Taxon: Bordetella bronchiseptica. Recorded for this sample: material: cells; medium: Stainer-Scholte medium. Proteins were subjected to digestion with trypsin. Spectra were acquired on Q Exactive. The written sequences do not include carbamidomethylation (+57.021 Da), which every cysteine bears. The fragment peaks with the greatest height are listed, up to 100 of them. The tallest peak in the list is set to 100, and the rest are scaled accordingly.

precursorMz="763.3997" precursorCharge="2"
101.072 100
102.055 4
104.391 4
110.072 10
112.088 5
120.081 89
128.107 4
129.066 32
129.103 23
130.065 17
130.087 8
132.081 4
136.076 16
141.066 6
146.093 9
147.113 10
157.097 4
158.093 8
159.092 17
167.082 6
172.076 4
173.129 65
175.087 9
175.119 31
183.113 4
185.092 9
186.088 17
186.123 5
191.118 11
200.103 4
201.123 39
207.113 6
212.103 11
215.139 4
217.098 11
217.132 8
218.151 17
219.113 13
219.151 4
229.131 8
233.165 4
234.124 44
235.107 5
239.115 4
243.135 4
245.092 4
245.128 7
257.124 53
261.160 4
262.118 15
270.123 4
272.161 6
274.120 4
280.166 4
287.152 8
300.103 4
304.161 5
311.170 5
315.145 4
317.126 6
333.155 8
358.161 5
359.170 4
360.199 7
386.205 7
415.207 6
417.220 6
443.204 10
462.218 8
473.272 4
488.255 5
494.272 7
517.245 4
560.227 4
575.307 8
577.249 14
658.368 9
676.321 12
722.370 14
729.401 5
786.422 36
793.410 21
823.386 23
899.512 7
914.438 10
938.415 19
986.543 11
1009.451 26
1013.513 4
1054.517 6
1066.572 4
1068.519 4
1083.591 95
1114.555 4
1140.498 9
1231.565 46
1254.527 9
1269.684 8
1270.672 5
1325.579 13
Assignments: a2 101.072, R-NH3 immonium 112.088, b2 129.066, y1-NH3 158.093, W immonium 159.092, y1 175.119, internal-GAG 186.088, a3 229.131, b3-H2O 239.115, b3 257.124, y3 360.199, a4 415.207, b4 443.204, y4 488.255, y6 658.368, b7-H2O 722.370, y7 729.401, y8 786.422, y9 899.512, y10 986.543, y11-NH3 1066.572, y11 1083.591
Proposed peptide: GAQWPSIGAGIQGQR [very high, 99%]
Modifications: none
Formula: C66H104N22O20
Precursor mass error: +3.4 ppm
Share of listed intensity explained: 36%
Cleavages seen: 11 of 14
Source protein: Outer membrane efflux protein OprM (oprM_2, A0ABR4RAI7)
Precursor neutral mass: 1524.785 Da
Residues whose order the peaks leave open: G1-A2, G10-I11, G13-Q14
Probable co-eluting peptide: TVANMADFVCGANR, charge 2, m/z 763.34; its peaks: b2 201.123, b3 272.161, b4 386.205, y4 417.220, b5 517.245, y5 577.249, y6 676.321, y7 823.386, y8 938.415, y9 1009.451, y10 1140.498, y12 1325.579